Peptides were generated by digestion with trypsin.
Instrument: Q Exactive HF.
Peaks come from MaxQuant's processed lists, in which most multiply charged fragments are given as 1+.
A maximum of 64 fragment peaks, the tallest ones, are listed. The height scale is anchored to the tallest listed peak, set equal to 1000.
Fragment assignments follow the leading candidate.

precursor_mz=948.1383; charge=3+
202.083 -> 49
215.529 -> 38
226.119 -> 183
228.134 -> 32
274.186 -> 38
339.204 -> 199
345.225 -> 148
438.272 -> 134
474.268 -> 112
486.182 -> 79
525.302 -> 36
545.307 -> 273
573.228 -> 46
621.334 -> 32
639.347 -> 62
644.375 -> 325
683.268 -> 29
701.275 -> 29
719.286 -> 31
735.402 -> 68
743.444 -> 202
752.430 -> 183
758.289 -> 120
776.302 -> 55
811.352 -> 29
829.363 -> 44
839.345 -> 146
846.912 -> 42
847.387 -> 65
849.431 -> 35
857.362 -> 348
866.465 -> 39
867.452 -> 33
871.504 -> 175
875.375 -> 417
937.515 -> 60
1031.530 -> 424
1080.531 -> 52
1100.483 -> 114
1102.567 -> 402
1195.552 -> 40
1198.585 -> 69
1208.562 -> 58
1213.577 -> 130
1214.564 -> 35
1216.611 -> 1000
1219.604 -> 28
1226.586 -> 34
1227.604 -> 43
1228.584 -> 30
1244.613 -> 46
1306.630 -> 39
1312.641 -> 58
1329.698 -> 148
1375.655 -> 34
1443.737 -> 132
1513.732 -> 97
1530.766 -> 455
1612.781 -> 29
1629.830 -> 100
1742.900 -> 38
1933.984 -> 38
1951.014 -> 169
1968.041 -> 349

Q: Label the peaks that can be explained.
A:
- 274.186: y2
- 345.225: y3
- 474.268: y4
- 545.307: y5
- 644.375: y6
- 743.444: y7
- 871.504: y8
- 1031.530: y9
- 1102.567: y10
- 1216.611: y11
- 1329.698: y12
- 1443.737: y13
- 1530.766: y14
- 1629.830: y15
- 1968.041: y18
- 719.286: b7
- 776.302: b8
- 875.375: b9
- 1100.483: b11
- 1213.577: b12
- 1312.641: b13
- 1513.732: b15
- 1198.585: y11-H2O
- 1951.014: y18-NH3
- 486.182: b5-H2O
- 701.275: b7-H2O
- 758.289: b8-H2O
- 857.362: b9-H2O
- 1195.552: b12-H2O
- 202.083: internal SN
- 226.119: internal PQ
- 228.134: internal NI
- 339.204: internal PQL
- 438.272: internal VPQL
- 525.302: internal PQLVS
- 639.347: internal PQLVSN

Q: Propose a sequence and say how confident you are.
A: EGTDTSQGVPQLVSNINAC[Carbamidomethyl]QVVAEAVR (99%)

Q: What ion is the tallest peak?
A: m/z 1216.611 represents y11, namely the last 11 residues (NACQVVAEAVR), charge 1+.

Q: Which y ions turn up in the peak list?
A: y2, y3, y4, y5, y6, y7, y8, y9, y10, y11, y12, y13, y14, y15 and y18.

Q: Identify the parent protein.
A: T-complex protein 1 subunit eta (cct7, Q8JHG7), residues 11 to 37.